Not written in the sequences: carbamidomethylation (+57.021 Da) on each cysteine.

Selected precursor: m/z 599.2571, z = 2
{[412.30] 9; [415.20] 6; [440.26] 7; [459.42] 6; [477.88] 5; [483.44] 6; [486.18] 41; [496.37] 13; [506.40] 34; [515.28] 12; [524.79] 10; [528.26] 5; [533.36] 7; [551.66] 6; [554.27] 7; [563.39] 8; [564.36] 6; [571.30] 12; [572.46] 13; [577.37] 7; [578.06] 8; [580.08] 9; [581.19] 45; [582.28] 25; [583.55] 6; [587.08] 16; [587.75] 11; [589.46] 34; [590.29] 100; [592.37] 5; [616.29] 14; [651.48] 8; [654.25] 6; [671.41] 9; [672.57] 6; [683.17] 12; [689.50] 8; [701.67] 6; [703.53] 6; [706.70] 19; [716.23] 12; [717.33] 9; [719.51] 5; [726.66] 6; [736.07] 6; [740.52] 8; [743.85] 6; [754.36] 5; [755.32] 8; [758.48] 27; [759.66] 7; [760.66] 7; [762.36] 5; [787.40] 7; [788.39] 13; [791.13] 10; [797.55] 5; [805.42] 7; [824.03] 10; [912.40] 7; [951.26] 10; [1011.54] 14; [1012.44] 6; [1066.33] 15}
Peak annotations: y6 (683.17); y7 +A (754.36); y9 +QE (1011.54); b4 (515.28); b5 +T (616.29); b7 +GD (788.39); b8 +Y (951.26); b9 +D (1066.33); precursor-18(2+) (590.29); y9 iso1 (1012.44)
Likeliest peptide: WQEATGDYDL, probability 99%
Modifications: none | Elemental formula: C53H72N12O20 | Precursor mass error: +0.9 ppm | Explained intensity: 26% | From protein: Signal peptide, CUB and EGF-like domain-containing protein 3 (CGI_10020353, K1R890) | Residues: 1339-1348 | Neutral mass: 1196.500 Da | Stretches of unproven order: Q2-E3, G6-D7

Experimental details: Taxonomy: Magallana gigas. The sample: material: gill mitochondria; extract: phosphoprotein-enriched mitochondrial proteins. The sample was digested using trypsin. MS2 resolution: low (0.5 m/z tolerance).